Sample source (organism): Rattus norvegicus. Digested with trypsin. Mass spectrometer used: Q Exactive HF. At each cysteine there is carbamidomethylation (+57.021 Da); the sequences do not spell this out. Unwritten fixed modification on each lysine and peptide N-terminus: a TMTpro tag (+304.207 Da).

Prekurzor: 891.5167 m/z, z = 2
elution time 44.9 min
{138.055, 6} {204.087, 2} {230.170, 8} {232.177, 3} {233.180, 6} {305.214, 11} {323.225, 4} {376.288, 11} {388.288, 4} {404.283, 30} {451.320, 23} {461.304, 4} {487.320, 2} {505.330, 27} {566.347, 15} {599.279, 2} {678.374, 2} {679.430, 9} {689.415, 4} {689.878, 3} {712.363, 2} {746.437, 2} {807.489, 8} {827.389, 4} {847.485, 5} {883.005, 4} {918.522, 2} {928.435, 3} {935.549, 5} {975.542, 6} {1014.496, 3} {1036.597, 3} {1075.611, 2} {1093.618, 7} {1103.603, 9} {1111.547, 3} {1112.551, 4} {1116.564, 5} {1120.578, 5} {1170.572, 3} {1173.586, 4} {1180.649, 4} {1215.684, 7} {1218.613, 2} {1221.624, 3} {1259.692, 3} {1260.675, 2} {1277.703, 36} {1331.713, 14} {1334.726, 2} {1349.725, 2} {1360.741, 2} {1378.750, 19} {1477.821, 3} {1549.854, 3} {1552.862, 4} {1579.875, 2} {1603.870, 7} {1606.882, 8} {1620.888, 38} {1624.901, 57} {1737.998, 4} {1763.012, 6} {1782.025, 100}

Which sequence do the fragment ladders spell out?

Precursor neutral mass is 1781.019 Da (m/z 891.5167, charge state 2+).

y series from the C-terminal end, starting value H2O + H+ (19.018):
y1 451.320: +432.302 = K(+304.21)
y2 566.347: +115.027 = D
y3 679.430: +113.083 = L/I
y4 807.489: +128.059 = Q
y5 935.549: +128.060 = Q
y6 1036.597: +101.048 = T
y7 1093.618: +57.021 = G
y8 1180.649: +87.031 = S
y9 1277.703: +97.054 = P
y10 1378.750: +101.047 = T
End of the y ladder to MH+: 403.28 = V with the terminal +304.21

Start at 1.007 (a proton) and follow the b series from the N-terminus:
b1 404.283: +403.276 = V with the terminal +304.21
b2 505.330: +101.047 = T
b4 689.415: +184.085 = a gap that could be P + S
b5 746.437: +57.022 = G
b6 847.485: +101.048 = T
b7 975.542: +128.057 = Q
b8 1103.603: +128.061 = Q
b10 1331.713: +228.110 = a gap that could be D + L/I, or E + V, or M + P
Gap between the last b ion and the whole peptide (MH+, less water): 432.30 = K(+304.21)

It matches VTPSGTQQIDK, which is 1781.018 Da by calculation. These steps cannot tell L from I.

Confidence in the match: very high, 99%
Peak assignments: tag ion 305.214 | a1 376.288 | b1 404.283 | y1 451.320 | b2-H2O 487.320 | b2 505.330 | y2 566.347 | int(PSGTQQ) 599.279 | y3 679.430 | b4 689.415 | y10++ 689.878 | b5 746.437 | y4 807.489 | b6 847.485 | parent-NH3++ 883.005 | y5-NH3 918.522 | y5 935.549 | b7 975.542 | y6 1036.597 | y7-H2O 1075.611 | y7 1093.618 | b8 1103.603 | y8 1180.649 | y9-H2O 1259.692 | y9-NH3 1260.675 | y9 1277.703 | b10 1331.713 | y10-H2O 1360.741 | y10 1378.750 | parent 1782.025